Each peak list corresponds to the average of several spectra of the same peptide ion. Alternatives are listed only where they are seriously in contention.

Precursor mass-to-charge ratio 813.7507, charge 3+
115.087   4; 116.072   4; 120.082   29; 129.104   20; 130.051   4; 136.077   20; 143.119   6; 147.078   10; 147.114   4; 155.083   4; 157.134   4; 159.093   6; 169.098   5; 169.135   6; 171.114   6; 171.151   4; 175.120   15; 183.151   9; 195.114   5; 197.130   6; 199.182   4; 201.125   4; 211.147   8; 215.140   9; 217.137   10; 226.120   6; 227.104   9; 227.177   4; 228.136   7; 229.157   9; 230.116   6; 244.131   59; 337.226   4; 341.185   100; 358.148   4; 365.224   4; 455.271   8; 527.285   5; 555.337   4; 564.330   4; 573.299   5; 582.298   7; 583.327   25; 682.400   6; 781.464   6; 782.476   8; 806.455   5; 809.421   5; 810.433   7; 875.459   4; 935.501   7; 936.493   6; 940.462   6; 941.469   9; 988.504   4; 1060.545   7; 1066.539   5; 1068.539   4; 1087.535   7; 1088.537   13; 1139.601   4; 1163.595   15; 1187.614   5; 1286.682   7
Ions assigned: 120.082: Imm-F, 136.077: Imm-Y, 175.120: y(1), 564.330: y(4), 573.299: b(10)-H2O^2, 582.298: b(10)^2, 806.455: y(6), 935.501: y(7), 936.493: y(7)+i, 1066.539: y(8), 1163.595: b(10)
ID: YSLLHLTGYDLPMEELKNFR (90%)
Theoretical neutral mass: 2438.2304 Da
Intensity explained: 19%
From protein: Transketolase 1 (tktA, P27302)
Residues: 72-91
Residues whose order the peaks leave open: Y1-D10, L11-P12, E15-L16, K17-F19

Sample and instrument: This sample is of Escherichia coli origin. The fragments were produced by HCD.